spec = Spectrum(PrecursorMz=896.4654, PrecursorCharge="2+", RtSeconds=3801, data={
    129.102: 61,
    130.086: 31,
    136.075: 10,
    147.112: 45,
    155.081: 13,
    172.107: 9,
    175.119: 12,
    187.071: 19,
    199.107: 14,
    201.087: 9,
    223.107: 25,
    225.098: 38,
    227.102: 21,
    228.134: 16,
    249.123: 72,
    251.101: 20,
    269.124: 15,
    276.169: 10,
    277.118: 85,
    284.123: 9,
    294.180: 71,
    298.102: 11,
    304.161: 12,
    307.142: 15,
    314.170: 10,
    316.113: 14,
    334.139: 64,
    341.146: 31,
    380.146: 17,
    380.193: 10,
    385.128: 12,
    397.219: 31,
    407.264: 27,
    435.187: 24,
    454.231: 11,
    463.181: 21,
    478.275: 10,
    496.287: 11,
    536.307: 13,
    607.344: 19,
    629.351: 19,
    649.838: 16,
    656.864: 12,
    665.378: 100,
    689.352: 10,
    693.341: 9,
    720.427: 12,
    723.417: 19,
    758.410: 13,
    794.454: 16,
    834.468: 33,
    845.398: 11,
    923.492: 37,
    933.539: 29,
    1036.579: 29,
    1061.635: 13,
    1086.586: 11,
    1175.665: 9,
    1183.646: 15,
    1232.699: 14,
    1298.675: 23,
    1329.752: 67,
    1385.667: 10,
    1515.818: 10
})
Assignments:
665.378,y12²⁺
277.118,b2
249.123,a2
294.180,y2
1329.752,y12
334.139,b3
129.102,y1-H2O
147.112,y1
834.468,y7
130.086,y1-NH3
397.219,internal PGNK
341.146,internal GEPG
933.539,y8
407.264,y3
435.187,a4
463.181,b4
227.102,internal EP
187.071,internal EG
607.344,y5
228.134,internal NL
269.124,internal PGN
1232.699,y11
316.113,internal EGE
199.107,internal EP-CO
155.081,internal PG
758.410,y14²⁺
536.307,y4
1061.635,y9
720.427,y6
656.864,y12-NH3²⁺
496.287,internal PGNKV
298.102,internal EGE-H2O
276.169,y2-H2O
1385.667,b13
314.170,internal LAE
1515.818,y14
693.341,b13²⁺
201.087,internal AE
284.123,internal GEP
Best candidate: FEGEPGNKVNLAELFK (secure, 99%)
Calculated mass: 1790.9203 Da
Intensity explained: 72%
Cleavages seen: 13 of 15
Neutral mass: 1790.916 Da

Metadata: The sample comes from Homo sapiens. Sample conditions: clinical group: rheumatoid arthritis; material: CD14+ monocytes; treatment: tocilizumab; time: 4 months; method: LC-MS/MS Q Exactive. Fragmentation | HCD.